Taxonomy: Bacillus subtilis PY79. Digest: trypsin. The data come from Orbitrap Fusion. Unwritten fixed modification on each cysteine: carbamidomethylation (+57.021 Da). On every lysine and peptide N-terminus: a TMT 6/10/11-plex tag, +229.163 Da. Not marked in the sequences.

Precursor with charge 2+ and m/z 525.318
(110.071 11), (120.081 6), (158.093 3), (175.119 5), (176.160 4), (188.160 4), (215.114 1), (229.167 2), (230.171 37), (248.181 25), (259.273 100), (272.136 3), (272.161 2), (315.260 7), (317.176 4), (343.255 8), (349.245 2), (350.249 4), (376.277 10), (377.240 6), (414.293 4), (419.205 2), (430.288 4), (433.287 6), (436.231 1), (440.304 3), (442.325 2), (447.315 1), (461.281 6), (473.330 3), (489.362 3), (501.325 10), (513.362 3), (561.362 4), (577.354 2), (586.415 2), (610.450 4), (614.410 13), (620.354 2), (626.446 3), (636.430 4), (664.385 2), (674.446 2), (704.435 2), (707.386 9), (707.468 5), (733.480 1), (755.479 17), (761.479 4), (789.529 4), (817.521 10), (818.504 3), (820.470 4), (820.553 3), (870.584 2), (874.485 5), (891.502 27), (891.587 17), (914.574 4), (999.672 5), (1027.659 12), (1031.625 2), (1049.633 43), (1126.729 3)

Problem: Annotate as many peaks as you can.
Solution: 175.119 y1; 436.231 y4; 620.354 y6; 707.386 y7; 343.255 b1; 430.288 b2; 501.325 b3; 614.410 b4; 761.479 b5; 818.504 b6; 158.093 y1-17; 215.114 y2-17; 272.136 y3-17; 419.205 y4-17; 315.260 a1; 473.330 a3; 586.415 a4; 733.480 a5; 1049.633 precursor; 120.081 imm. F; 230.171 whole tag

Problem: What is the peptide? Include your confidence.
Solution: LSALFGGR, 99%

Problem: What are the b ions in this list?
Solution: b1, b2, b3, b4, b5 and b6.